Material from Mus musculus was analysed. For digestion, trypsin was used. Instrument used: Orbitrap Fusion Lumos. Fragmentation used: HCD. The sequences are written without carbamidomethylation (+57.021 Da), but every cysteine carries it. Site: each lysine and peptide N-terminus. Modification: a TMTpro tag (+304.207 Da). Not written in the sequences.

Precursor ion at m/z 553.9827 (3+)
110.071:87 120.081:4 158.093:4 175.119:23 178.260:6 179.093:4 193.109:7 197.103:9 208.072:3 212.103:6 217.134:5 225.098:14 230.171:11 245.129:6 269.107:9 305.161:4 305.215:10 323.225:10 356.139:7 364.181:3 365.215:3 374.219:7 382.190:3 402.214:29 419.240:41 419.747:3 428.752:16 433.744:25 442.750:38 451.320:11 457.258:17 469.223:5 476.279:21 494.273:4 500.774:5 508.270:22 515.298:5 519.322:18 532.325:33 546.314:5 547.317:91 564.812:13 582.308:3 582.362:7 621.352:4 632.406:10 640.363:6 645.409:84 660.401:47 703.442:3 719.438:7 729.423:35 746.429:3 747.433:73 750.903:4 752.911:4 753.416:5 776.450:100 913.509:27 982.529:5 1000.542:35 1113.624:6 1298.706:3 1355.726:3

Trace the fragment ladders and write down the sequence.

Precursor (3+) at m/z 553.9827: neutral mass 1658.926 Da.

With water plus a proton (19.018) as the starting point, the y ladder from the C-terminus reads:
y1 175.119: +156.101 = R
y3 419.240: +244.121 = a gap that fits F + P, or L/I + M (order open)
y4 532.325: +113.085 = L/I
y5 645.409: +113.084 = L/I
y6 776.450: +131.041 = M
y7 913.509: +137.059 = H
y8 1000.542: +87.033 = S
y9 1113.624: +113.082 = L/I
y ion 1298.706: +185.082 = a gap that fits A + N, or G + Q (order open)
From the final y ion to the whole peptide (MH+): 361.23 = G with the terminal +304.21

From a start of one proton (1.007), the b ions read from the N-terminal end:
b ion 476.279: +475.272 = a gap that fits G + N, after taking off the terminal +304.21 (order open)
b ion 547.317: +71.038 = A
b ion 660.401: +113.084 = L/I
b ion 747.433: +87.032 = S

From b 476.279, y 1298.706 and the neutral mass: 114.04 = tentatively N, or G + G

The steps fix G<114.04>ALSHMLL<244.121>R, where a mass stands for residues that they leave open. L is written for L/I.

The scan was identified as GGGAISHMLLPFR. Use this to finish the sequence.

114.04 = GG (calculated 114.043)
244.121 = PF (calculated 244.121)
Total: 1658.925 Da calculated, 1658.926 Da from the precursor.

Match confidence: 99%
Labelled peaks: 110.07 (imm H); 120.08 (imm F); 158.09 (y1-17); 175.12 (y1); 197.10 (internal SH-28); 217.13 (internal PF-28); 225.10 (internal SH); 245.13 (internal PF); 269.11 (internal HM); 305.16 (y2-17); 305.22 (intact tag); 356.14 (internal SHM); 382.19 (internal HML); 402.21 (y3-17); 419.24 (y3); 433.74 (b7-18(2+)); 442.75 (b7(2+)); 457.26 (y7(2+)); 469.22 (internal ISHM); 476.28 (b3); 500.77 (y8(2+)); 508.27 (b8(2+)); 515.30 (y4-17); 519.32 (a4); 532.33 (y4); 547.32 (b4); 564.81 (b9(2+)); 621.35 (b10(2+)); 632.41 (a5); 645.41 (y5); 660.40 (b5); 719.44 (a6); 729.42 (b6-18); 747.43 (b6); 776.45 (y6); 913.51 (y7); 982.53 (y8-18); 1000.54 (y8); 1113.62 (y9); 1298.71 (y12)